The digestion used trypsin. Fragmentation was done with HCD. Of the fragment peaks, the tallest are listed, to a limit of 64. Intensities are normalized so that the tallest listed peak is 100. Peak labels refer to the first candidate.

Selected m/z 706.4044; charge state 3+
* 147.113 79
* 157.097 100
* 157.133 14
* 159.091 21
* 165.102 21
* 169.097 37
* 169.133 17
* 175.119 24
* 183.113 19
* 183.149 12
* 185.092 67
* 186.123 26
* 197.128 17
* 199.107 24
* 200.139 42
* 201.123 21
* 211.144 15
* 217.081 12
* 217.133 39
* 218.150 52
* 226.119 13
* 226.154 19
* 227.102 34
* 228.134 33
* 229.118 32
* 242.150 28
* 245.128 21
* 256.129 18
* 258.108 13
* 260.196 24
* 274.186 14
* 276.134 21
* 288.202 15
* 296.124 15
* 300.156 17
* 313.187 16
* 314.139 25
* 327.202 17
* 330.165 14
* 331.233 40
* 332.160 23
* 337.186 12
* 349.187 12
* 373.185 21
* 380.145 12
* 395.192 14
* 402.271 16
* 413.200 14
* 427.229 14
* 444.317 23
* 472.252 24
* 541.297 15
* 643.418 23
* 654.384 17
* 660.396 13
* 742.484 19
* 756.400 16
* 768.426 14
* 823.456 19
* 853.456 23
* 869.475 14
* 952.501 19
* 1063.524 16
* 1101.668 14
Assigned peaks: 147.113 y1; 260.196 y2; 331.233 y3; 402.271 y4; 643.418 y6; 742.484 y7; 1101.668 y10; 226.154 b2; 541.297 b5; 654.384 b6; 768.426 b7; 869.475 b8; 337.186 b3-H2O; 169.097 b3-H2O++; 327.202 a3; 313.187 int(LQA); 413.200 int(PESV)
First choice: KPESVLNTFSSK[Carbamidomethyl]VLQAALK
P(correct): 0.70
Precursor neutral mass: 2116.191 Da